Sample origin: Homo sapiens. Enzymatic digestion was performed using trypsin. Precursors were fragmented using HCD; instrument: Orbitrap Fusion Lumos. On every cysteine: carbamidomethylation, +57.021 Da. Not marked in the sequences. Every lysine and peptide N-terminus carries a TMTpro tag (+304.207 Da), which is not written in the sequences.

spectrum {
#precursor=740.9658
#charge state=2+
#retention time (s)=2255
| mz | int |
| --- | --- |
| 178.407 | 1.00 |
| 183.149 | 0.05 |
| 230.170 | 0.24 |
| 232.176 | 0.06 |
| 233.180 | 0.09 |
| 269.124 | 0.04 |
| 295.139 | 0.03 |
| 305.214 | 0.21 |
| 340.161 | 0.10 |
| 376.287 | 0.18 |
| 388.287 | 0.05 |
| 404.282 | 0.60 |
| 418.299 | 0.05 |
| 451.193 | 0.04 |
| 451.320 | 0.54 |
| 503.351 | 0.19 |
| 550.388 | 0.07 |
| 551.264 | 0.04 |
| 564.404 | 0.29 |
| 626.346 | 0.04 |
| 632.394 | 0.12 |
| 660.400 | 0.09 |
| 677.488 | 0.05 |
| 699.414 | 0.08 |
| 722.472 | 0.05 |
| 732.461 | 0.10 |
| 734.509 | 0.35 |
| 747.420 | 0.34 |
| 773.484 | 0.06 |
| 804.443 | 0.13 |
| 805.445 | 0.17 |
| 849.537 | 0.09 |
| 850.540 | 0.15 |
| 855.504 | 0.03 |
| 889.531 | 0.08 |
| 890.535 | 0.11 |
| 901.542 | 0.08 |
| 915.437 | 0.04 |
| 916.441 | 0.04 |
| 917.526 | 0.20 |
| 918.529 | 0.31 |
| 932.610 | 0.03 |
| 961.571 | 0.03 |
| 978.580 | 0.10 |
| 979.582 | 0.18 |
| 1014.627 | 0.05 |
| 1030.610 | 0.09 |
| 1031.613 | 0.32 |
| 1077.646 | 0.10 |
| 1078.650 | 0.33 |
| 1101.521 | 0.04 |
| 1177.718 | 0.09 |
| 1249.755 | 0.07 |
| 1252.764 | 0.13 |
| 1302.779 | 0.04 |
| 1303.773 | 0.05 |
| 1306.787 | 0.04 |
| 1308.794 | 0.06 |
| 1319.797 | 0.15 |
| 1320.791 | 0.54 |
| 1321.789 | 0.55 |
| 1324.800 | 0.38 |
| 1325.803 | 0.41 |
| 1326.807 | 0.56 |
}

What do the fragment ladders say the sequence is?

Precursor record: m/z 740.9658 | charge 2+ | neutral mass 1479.917 Da.

y series, read from the C-terminus, starting from water plus a proton (19.018):
y1 451.320: +432.302 = K(+304.21)
y2 564.404: +113.084 = L/I
y3 677.488: +113.084 = L/I
y4 734.509: +57.021 = G
y5 849.537: +115.028 = D
y6 978.580: +129.043 = E
y7 1077.646: +99.066 = V
From the last y ion to the intact peptide (MH+): 403.28 = V with the terminal +304.21

From a start of one proton (1.007), the b ions read from the N-terminal end:
b1 404.282: +403.275 = V with the terminal +304.21
b2 503.351: +99.069 = V
b3 632.394: +129.043 = E
b4 747.420: +115.026 = D
b5 804.443: +57.023 = G
b6 917.526: +113.083 = L/I
b7 1030.610: +113.084 = L/I
MH+ - H2O - last b ion: 432.30 = K(+304.21)

The match is the peptide VVEDGILK. Its calculated mass is 1479.916 Da. The ladders do not distinguish L from I.

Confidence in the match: near certain
Annotated peaks:
451.320  y(1)
564.404  y(2)
677.488  y(3)
734.509  y(4)
849.537  y(5)
978.580  y(6)
1077.646  y(7)
404.282  b(1)
503.351  b(2)
632.394  b(3)
747.420  b(4)
804.443  b(5)
917.526  b(6)
1030.610  b(7)
376.287  a(1)
889.531  a(6)
305.214  intact tag